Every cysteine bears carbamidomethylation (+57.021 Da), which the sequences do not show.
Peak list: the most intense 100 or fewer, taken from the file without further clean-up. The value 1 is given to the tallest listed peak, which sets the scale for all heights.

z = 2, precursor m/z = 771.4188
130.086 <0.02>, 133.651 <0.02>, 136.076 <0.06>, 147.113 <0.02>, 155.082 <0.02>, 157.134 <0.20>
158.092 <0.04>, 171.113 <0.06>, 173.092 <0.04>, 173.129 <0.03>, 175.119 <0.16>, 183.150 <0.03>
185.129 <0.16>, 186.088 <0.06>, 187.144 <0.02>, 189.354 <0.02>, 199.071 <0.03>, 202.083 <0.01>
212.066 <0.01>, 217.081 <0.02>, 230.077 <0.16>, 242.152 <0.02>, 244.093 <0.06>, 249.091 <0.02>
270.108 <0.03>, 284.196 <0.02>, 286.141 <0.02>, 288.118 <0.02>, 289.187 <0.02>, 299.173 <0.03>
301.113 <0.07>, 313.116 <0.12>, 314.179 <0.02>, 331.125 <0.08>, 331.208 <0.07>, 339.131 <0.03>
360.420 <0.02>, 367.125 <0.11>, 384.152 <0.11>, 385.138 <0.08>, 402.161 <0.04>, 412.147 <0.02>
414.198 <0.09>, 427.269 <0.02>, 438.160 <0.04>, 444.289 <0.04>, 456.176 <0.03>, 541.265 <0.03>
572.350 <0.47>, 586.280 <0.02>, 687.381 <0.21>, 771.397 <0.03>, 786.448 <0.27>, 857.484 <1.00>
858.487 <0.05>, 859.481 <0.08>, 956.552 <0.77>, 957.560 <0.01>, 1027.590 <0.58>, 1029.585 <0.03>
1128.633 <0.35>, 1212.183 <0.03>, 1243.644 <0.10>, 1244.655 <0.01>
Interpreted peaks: y(1) (175.119); y(3) (331.208); y(4) (444.289); y(5) (572.350); y(6) (687.381); y(7) (786.448); y(8) (857.484); y(9) (956.552); y(10) (1027.590); y(11) (1128.633); b(2) (185.129); b(3) (299.173); b(4) (414.198); b(6) (586.280); y(1)-NH3 (158.092); y(3)-NH3 (314.179); y(4)-NH3 (427.269); a(2) (157.134); internal TA-H2O (155.082); internal AV (171.113); internal TA (173.092); internal AN (186.088); internal DT-H2O (199.071); internal ND-CO (202.083); internal DT (217.081); internal ND (230.077); internal QL (242.152); internal DQ (244.093); internal DTA-H2O (270.108); internal AVD (286.141); internal DTA (288.118); internal AND (301.113); internal NDT-H2O (313.116); internal NDT (331.125); internal ANDT (402.161); y(8) isotope (858.487); y(9) isotope (957.560)
Putative peptide: LANDTAVAVDQLGVR - 0.99
Modifications: none; Elemental formula: C65H112N20O23; Error: +1.4 ppm; Intensity explained: 84%; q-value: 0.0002; Observed mass: 1540.823 Da; Order not fixed by the main ion series: L1-A2, G13-V14

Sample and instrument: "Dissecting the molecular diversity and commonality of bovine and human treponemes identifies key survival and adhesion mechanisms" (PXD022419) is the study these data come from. Conditions of this sample: organism: Treponema pedis; material: cell pellet. Digestion of the proteins employed trypsin. For these measurements the instrument was Q Exactive.